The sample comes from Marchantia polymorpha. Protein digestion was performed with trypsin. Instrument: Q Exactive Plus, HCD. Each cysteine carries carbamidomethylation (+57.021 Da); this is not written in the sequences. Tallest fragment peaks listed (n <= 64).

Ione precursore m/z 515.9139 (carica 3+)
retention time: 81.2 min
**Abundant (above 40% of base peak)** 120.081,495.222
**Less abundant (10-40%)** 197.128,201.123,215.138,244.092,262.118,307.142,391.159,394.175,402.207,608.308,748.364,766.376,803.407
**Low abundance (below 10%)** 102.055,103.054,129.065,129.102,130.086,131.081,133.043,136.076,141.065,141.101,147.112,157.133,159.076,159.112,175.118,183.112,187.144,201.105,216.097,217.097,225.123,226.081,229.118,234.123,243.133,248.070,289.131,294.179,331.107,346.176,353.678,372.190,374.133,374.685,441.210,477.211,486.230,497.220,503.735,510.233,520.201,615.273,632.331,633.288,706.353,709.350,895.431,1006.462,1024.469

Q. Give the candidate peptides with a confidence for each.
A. ELFNEFGTITSCK
Estimated confidence: 99%
Lower-ranked matches: none

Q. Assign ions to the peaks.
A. F immonium (120.08); y4 (495.22); a2 (215.14); y3 (394.18); y2 (307.14); FN internal (262.12); y7 (766.38); y5 (608.31); y7-H2O (748.36); FNE internal (391.16); NE internal (244.09); y8-H2O (895.43); C(cam) immonium (133.04); y1-H2O (129.10); b5-H2O (615.27); a1 (102.06); y1 (147.11); b5 (633.29); b2 (243.13); precursor-NH3+++ (510.23); NE-CO internal (216.10); y6 (709.35); y7-H2O++ (374.69); b2-H2O (225.12); y1-NH3 (130.09); NE-H2O internal (226.08); b3-H2O (372.19); y4-H2O (477.21); GT-CO internal (131.08); y2-H2O (289.13); GT-H2O internal (141.07); y9-H2O (1024.47); b4-H2O (486.23); SC internal (248.07); FN-CO internal (234.12); GT internal (159.08); y6-H2O++ (346.18)

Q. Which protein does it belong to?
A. Polyadenylate-binding protein (AXG93_2958s1340, A0A176VFN0), residues 548 to 560 (not unique: other genes encoding it, 1).

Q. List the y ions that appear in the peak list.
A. y1, y2, y3, y4, y5, y6 and y7.

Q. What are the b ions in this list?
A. b2 and b5.

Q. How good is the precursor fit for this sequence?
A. m/z calculated: 515.9133. Resulting error: +1.1 ppm.